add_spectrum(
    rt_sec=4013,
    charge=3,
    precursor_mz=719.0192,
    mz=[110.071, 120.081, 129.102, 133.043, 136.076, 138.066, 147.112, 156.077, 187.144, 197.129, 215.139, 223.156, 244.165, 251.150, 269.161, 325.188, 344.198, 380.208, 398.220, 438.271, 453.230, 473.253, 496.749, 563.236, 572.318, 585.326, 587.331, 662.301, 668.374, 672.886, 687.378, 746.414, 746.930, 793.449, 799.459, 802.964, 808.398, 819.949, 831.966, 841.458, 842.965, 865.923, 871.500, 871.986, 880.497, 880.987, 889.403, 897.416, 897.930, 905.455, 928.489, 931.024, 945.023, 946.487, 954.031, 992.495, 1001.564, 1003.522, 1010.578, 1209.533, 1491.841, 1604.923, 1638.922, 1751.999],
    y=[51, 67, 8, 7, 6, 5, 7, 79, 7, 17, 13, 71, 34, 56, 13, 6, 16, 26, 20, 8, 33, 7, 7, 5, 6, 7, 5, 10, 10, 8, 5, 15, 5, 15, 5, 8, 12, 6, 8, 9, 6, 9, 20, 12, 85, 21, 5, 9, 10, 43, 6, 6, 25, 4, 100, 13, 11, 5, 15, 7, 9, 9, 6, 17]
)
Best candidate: LTFPGGLLM[Oxidation]GC[Carbamidomethyl]SPGFM[Oxidation]NVPK
Match confidence: almost certain
Modified residues: oxidation on M9, carbamidomethylation on C11 and oxidation on M16
Formula: C96H151N23O27S3
Theoretical neutral mass: 2154.0312 Da
Share of listed intensity explained: 31%
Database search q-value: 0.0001
Measured neutral mass: 2154.036 Da
Order not fixed by the main ion series: L1-T2, P4-L8, G14-V18
Assigned peaks:
  120.081 Imm-F
  905.455 y8
  244.165 y2
  453.230 y8 2+
  197.129 b2-H2O
  344.198 b3-H2O
  992.495 y9
  215.139 b2
  808.398 y7
  668.374 b7-H2O
  841.458 y8-CH4SO
  897.416 y17 2+
  129.102 y1-H2O
  438.271 PGGLL internal
  1209.533 y11
  147.112 y1
  187.144 a2
  133.043 Imm-C(cam)
  496.749 y9 2+
  928.489 b9-H2O
  325.188 PGGL internal
  799.459 b8
  1003.522 b10
  687.378 y6-CH4SO

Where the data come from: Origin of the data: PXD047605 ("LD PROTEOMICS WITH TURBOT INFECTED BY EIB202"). The sample material stems from Scophthalmus maximus. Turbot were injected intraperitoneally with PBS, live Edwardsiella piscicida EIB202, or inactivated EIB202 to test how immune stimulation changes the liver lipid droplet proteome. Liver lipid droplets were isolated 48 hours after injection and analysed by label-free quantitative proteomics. Conditions of this sample: material: liver lipid droplets; time: 48 hours post-injection; treatment: PBS injection (control). Protein digestion was performed with trypsin. The measurements used Q Exactive HF as the mass spectrometer and HCD for fragmentation.